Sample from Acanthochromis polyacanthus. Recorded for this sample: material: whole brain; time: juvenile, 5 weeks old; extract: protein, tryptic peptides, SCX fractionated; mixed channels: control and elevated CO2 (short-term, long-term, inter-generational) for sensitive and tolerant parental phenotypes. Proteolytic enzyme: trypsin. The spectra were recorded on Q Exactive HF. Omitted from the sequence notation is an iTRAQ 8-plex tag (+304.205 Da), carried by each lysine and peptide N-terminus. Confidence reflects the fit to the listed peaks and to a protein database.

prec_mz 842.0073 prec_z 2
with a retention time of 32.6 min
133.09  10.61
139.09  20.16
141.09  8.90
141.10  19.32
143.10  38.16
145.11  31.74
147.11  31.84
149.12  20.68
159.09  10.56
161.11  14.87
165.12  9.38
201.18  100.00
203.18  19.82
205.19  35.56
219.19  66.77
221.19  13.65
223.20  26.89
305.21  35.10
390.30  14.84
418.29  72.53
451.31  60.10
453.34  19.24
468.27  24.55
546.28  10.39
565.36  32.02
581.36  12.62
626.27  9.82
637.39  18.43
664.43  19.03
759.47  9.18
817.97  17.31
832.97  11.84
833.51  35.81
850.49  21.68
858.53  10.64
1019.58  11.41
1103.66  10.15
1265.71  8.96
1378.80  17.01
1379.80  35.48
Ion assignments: 159.09 -> imm W, 305.21 -> intact tag, 390.30 -> a1, 418.29 -> b1, 451.31 -> y1, 565.36 -> b2, 637.39 -> y2, 664.43 -> b3, 833.51 -> y4, 850.49 -> b5, 1019.58 -> y6, 1265.71 -> y8
ID: LFVGEPVWK
Posterior probability: 0.99
Theoretical neutral mass: 1682.0017 Da
Cleavages seen: 6 of 8
Source protein: Acireductone dioxygenase (ADI1, A0A3Q1FXE7)
Position in protein: 149-157
Order not shown by the fragments: G4-E5, P6-V7